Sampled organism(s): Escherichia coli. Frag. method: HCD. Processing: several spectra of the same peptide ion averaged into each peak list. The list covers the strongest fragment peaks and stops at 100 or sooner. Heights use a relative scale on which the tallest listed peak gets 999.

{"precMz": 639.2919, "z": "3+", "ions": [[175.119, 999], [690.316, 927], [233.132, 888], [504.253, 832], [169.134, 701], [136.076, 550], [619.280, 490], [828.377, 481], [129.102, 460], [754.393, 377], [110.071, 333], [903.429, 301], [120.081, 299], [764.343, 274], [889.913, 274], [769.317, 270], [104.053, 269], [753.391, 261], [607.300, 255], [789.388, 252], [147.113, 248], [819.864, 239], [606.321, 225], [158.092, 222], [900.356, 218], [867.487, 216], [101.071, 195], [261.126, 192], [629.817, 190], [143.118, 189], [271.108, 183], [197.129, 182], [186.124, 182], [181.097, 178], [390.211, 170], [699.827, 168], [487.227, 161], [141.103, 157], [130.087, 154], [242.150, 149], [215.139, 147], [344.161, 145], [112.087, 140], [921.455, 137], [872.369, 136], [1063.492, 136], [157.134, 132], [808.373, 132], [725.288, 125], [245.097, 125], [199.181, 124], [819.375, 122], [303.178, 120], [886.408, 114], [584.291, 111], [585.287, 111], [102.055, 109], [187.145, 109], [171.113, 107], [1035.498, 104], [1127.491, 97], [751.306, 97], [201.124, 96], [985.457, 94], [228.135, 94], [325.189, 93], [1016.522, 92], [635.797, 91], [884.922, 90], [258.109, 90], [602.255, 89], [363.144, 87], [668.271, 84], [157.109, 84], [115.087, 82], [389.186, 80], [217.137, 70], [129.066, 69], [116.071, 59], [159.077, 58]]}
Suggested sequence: M[+15.9949]IQEQTMLNVADNSGAR with a sodium ion in place of a proton (+21.982 Da); the site is not settled, probability 0.99
From protein: Large ribosomal subunit protein uL14 (rplN, P0ADY3)
Location: 1-17
Annotation:
175.119	y1
690.316	y7
233.132	a2
504.253	y5
619.280	y6
828.377	y15^2
903.429	y9
764.343	y14^2
769.317	b6
104.053	immonium M
789.388	y8
819.864	y15-NH3^2
158.092	y1-NH3
900.356	b7
101.071	immonium Q
261.126	b2
143.118	internal VA-CO
197.129	b2-CH4SO
390.211	y4
487.227	y5-NH3
242.150	internal IQ
112.087	immonium R-NH3
872.369	a7
1063.492	b9-CH4SO
819.375	y15-H2O^2
303.178	y3
886.408	y9-NH3
171.113	internal VA
1127.491	b9
751.306	b6-H2O
228.135	internal LN
325.189	b3-CH4SO
1016.522	y10
884.922	y16^2
602.255	y6-NH3
668.271	b5
157.109	y1-H2O
389.186	b3
129.066	internal GA